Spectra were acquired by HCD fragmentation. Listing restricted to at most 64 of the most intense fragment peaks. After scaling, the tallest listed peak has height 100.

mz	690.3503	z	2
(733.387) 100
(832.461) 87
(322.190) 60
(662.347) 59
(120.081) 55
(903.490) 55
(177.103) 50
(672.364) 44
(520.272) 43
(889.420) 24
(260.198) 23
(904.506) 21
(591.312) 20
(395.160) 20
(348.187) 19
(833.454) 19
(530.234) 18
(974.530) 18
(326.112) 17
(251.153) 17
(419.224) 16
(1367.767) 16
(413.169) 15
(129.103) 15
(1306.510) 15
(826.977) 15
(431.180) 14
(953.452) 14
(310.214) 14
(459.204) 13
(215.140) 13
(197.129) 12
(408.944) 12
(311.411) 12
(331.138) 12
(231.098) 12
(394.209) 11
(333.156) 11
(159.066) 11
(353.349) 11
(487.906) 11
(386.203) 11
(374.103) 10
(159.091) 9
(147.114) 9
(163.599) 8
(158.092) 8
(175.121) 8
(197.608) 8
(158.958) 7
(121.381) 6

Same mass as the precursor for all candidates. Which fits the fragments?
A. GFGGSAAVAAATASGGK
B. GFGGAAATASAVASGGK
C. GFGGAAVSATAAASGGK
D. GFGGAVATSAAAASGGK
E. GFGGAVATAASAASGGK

Choice A, GFGGSAAVAAATASGGK.

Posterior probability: 99%
Assigned peaks: y9+ at 733.387, y10+ at 832.461, y8+ at 662.347, imm F at 120.081, y11+ at 903.490, a2+ at 177.103, y6+ at 520.272, y7+ at 591.312, y4+ at 348.187, b7-H2O+ at 530.234, y12+ at 974.530, y5+ at 419.224, y1-H2O+ at 129.103, b6-H2O+ at 459.204, y1+ at 147.114